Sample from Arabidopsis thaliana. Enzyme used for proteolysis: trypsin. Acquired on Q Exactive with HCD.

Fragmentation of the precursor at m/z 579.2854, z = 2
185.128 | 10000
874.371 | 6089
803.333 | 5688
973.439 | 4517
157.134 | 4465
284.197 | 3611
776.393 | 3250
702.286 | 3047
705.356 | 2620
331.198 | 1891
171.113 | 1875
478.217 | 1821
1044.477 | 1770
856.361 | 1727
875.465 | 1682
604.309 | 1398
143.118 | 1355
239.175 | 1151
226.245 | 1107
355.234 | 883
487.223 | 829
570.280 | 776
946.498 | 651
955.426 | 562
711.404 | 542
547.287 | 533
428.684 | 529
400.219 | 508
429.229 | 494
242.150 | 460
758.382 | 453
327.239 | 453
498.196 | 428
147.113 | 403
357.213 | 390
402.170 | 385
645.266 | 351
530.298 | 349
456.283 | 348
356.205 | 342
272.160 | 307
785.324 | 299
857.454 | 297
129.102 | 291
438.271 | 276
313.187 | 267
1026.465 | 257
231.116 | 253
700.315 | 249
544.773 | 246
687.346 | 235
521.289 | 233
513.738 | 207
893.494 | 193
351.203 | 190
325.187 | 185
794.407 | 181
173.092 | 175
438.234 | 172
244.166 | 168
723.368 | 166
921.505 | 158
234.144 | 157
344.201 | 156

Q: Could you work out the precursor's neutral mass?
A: Neutral mass: 1156.556 Da; formula: (m/z − 1.00728) × 2.

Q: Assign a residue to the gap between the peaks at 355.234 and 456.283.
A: Observed 101.049, residue mass 101.048, matched to threonine (T).

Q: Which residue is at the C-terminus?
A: That is lysine (K).

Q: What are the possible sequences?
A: LAVATGFS[Phospho]PSK
Match confidence: almost certain, 99%

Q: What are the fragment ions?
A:
185.128	b2
874.371	y8
803.333	y7
973.439	y9
157.134	a2
284.197	b3
776.393	y8-H3PO4
702.286	y6
705.356	y7-H3PO4
331.198	y3
171.113	int AV
478.217	y9-H2O^2
1044.477	y10
856.361	y8-H2O
875.465	y9-H3PO4
604.309	y6-H3PO4
143.118	int AV-CO
355.234	b4
487.223	y9^2
570.280	parent-H2O^2
946.498	y10-H3PO4
955.426	y9-H2O
547.287	y5-H3PO4
428.684	y8-H2O^2
400.219	y4-H3PO4
242.150	int AVA
327.239	a4
498.196	y4
147.113	y1
402.170	y7^2
645.266	y5
530.298	parent-H3PO4^2
456.283	b5
272.160	int VAT
785.324	y7-H2O
129.102	y1-H2O
438.271	b5-H2O
313.187	y3-H2O
1026.465	y10-H2O
513.738	y10-H2O^2
173.092	int AT
438.234	y9-H3PO4^2
234.144	y2

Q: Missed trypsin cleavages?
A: None.

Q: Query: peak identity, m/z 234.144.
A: mz=234.144; ion=y2; description=the last 2 residues (SK), charge 1+

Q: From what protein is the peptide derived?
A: LRR receptor-like serine/threonine-protein kinase GHR1 (GHR1, C0LGQ9), residues 709 to 719 (other genes whose proteins hold it: 4).

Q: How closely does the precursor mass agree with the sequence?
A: Error +2.9 ppm vs. calculated m/z 579.2837.